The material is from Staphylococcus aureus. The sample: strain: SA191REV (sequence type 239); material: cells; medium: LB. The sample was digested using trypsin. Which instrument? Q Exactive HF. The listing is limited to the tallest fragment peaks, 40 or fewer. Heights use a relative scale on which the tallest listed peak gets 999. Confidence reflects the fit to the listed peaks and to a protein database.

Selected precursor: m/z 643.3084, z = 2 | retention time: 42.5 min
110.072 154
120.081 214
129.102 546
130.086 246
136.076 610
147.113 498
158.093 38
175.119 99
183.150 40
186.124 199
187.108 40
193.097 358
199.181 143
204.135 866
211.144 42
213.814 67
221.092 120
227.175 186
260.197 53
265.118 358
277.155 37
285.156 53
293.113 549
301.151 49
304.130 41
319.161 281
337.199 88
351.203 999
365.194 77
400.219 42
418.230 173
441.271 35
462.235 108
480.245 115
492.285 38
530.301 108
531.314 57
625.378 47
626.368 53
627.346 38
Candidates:
* GYAGSDKDTMLK - high
Modified residues: none
Elemental formula: C54H88N14O20S
Precursor mass error: +0.2 ppm
Intensity explained: 31%
Assigned peaks: 129.10 y1-18, 130.09 y1-17, 136.08 imm Y, 147.11 y1, 193.10 a2, 221.09 b2, 260.20 y2, 492.29 y4